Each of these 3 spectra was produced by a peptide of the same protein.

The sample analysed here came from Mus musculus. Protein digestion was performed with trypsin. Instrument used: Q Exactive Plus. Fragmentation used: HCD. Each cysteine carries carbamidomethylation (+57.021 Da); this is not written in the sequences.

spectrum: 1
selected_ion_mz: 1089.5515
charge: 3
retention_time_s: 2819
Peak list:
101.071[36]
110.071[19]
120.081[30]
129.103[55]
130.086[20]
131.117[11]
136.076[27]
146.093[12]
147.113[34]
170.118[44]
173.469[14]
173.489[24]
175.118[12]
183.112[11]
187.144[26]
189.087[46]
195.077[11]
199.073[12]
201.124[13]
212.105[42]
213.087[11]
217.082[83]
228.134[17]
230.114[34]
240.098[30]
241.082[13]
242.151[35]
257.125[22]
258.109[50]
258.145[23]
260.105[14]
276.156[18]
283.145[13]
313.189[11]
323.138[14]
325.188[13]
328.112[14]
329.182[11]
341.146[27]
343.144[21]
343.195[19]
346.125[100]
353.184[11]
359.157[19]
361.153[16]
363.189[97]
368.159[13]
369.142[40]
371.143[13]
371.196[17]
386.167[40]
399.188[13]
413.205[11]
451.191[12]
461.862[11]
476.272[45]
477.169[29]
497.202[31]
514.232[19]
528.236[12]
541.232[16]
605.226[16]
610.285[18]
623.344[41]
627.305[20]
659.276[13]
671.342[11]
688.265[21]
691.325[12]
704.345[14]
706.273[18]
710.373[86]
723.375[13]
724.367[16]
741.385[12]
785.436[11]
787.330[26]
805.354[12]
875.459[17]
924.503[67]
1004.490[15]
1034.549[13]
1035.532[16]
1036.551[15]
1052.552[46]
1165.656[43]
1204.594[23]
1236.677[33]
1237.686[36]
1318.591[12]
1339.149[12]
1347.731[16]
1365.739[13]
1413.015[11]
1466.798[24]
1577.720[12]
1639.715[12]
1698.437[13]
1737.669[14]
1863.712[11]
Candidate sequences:
* SEEMQTVQQEQILQETQALQK[+86.0368]SFLSEK, 90%
Assigned peaks: 147.11 -> y1 | 276.16 -> y2 | 363.19 -> y3 | 476.27 -> y4 | 623.34 -> y5 | 710.37 -> y6 | 924.50 -> y7 | 1052.55 -> y8 | 1165.66 -> y9 | 1236.68 -> y10 | 217.08 -> b2 | 346.13 -> b3 | 477.17 -> b4 | 605.23 -> b5 | 706.27 -> b6 | 805.35 -> b7 | 129.10 -> y1-H2O | 130.09 -> y1-NH3 | 258.15 -> y2-H2O | 1034.55 -> y8-H2O | 1035.53 -> y8-NH3 | 1347.73 -> y11-NH3 | 199.07 -> b2-H2O | 328.11 -> b3-H2O | 688.27 -> b6-H2O | 787.33 -> b7-H2O | 189.09 -> a2 | 183.11 -> int(TV-H2O) | 201.12 -> int(TV) | 212.11 -> int(QT-H2O) | 228.13 -> int(VQ) | 230.11 -> int(QT) | 240.10 -> int(QE-H2O) | 242.15 -> int(QI) | 257.13 -> int(QQ) | 258.11 -> int(QE) | 260.11 -> int(MQ) | 313.19 -> int(QAL) | 329.18 -> int(QTV) | 341.15 -> int(QET-H2O) | 343.14 -> int(MQT-H2O) | 353.18 -> int(EQI-H2O) | 359.16 -> int(QET) | 361.15 -> int(MQT) | 368.16 -> int(QQE-H2O) | 371.20 -> int(EQI) | 386.17 -> int(QQE) | 101.07 -> Imm-Q | 120.08 -> Imm-F | 1237.69 -> y10 isotope

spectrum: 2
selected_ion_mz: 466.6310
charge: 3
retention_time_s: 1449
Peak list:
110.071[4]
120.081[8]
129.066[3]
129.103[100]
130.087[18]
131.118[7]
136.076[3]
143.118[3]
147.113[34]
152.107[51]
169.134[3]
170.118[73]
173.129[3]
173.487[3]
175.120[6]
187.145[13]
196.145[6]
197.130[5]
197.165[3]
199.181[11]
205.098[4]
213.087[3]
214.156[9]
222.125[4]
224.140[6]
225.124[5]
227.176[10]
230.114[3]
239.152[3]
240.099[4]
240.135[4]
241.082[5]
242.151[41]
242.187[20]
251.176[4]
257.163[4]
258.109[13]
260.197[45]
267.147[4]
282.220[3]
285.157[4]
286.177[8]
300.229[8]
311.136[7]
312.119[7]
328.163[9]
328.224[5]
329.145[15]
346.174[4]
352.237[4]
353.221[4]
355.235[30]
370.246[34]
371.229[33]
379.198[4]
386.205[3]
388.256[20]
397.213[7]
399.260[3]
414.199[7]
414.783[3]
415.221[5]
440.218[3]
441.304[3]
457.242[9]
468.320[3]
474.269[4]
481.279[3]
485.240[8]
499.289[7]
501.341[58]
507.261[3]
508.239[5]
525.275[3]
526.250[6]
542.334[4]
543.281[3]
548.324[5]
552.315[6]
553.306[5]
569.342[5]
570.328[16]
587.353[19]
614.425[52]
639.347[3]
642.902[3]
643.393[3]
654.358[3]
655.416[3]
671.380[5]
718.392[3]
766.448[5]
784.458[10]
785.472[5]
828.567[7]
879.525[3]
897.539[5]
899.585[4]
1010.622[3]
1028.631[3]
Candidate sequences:
* LKQEAK[+86.0368]LLQLK, 90%
Assigned peaks: 147.11 -> y1 | 260.20 -> y2 | 388.26 -> y3 | 501.34 -> y4 | 251.18 -> y4++ | 614.43 -> y5 | 414.78 -> y6++ | 1028.63 -> y8 | 642.90 -> y10++ | 242.19 -> b2 | 370.25 -> b3 | 499.29 -> b4 | 570.33 -> b5 | 784.46 -> b6 | 897.54 -> b7 | 1010.62 -> b8 | 129.10 -> y1-H2O | 130.09 -> y1-NH3 | 371.23 -> y3-NH3 | 352.24 -> b3-H2O | 353.22 -> b3-NH3 | 481.28 -> b4-H2O | 552.32 -> b5-H2O | 553.31 -> b5-NH3 | 766.45 -> b6-H2O | 879.53 -> b7-H2O | 542.33 -> a5 | 311.14 -> int(QEA-H2O) | 329.15 -> int(QEA) | 355.24 -> int(LLQ) | 386.21 -> int(KQE) | 397.21 -> int(EAK[+86.0368]-H2O) | 399.26 -> int(AK[+86.0368]L) | 415.22 -> int(EAK[+86.0368]) | 457.24 -> int(KQEA) | 468.32 -> int(LLQL) | 543.28 -> int(QEAK[+86.0368])

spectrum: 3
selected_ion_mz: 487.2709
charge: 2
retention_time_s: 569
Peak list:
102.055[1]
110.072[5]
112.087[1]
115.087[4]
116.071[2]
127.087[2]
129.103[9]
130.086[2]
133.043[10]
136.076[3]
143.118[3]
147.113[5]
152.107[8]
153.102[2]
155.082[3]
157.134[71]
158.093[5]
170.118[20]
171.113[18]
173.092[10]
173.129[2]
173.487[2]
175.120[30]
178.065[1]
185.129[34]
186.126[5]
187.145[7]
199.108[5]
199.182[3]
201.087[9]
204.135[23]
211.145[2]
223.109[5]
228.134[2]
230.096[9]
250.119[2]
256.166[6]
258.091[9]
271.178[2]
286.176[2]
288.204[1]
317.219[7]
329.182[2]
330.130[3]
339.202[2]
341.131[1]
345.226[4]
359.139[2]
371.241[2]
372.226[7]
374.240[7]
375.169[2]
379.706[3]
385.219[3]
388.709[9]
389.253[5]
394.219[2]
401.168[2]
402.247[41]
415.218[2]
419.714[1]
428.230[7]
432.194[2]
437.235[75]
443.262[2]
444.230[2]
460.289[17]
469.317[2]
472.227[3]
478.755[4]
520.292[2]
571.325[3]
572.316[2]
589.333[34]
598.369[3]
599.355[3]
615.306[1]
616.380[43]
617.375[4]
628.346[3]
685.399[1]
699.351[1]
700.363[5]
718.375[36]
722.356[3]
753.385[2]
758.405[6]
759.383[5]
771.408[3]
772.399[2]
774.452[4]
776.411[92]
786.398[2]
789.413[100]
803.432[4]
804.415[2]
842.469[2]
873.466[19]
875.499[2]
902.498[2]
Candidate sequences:
* ALAEEAK[+86.0368]R, 90%
Assigned peaks: 175.12 -> y1 | 389.25 -> y2 | 460.29 -> y3 | 589.33 -> y4 | 718.38 -> y5 | 789.41 -> y6 | 902.50 -> y7 | 185.13 -> b2 | 256.17 -> b3 | 158.09 -> y1-NH3 | 371.24 -> y2-H2O | 372.23 -> y2-NH3 | 443.26 -> y3-NH3 | 571.33 -> y4-H2O | 700.36 -> y5-H2O | 771.41 -> y6-H2O | 157.13 -> a2 | 478.76 -> precursor-NH3++ | 330.13 -> int(AEE) | 401.17 -> int(AEEA) | 415.22 -> int(EAK[+86.0368]) | 102.06 -> Imm-E | 112.09 -> Imm-R-NH3

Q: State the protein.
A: Plectin (Plec, Q9QXS1).